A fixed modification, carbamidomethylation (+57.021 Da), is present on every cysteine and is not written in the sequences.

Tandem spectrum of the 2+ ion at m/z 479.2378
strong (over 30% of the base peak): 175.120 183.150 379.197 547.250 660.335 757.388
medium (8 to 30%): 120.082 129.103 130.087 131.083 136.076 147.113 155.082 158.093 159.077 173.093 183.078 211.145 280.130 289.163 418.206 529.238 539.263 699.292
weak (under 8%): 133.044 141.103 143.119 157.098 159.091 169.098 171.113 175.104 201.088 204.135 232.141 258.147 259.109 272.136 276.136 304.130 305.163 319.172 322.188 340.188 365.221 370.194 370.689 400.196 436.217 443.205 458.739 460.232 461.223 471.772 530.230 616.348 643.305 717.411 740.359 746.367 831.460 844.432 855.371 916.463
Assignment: EAPLEENR
Confidence in the match: firm
Chemical formula: C39H64N12O16
Monoisotopic mass: 956.4563 Da
Error: +4.9 ppm
Matched intensity: 71%
Bonds covered: 6 of 7
Observed mass: 956.461 Da
Ion assignments:
- 141.103: internal-AP-CO
- 158.093: y1-NH3
- 169.098: internal-AP
- 173.093: a2
- 175.120: y1
- 183.078: b2-H2O
- 183.150: internal-PL-CO
- 201.088: b2
- 211.145: internal-PL
- 272.136: y2-NH3
- 280.130: b3-H2O
- 289.163: y2
- 340.188: internal-PLE
- 370.194: y6-H2O 2+
- 379.197: y6 2+
- 400.196: y3-H2O
- 418.206: y3
- 529.238: y4-H2O
- 547.250: y4
- 643.305: y5-NH3
- 660.335: y5
- 740.359: y6-NH3
- 757.388: y6

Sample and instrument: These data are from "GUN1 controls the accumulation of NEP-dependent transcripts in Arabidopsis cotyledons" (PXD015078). The biological source of the sample is Arabidopsis thaliana. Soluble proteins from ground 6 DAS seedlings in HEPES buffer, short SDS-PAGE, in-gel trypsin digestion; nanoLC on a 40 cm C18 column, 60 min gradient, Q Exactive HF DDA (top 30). Experimental condition: strain: Col-0; genotype: wild type; material: seedlings (cotyledons); treatment: none (no lincomycin); time: 6 days after sowing; extract: soluble protein fraction. Cleaved with trypsin.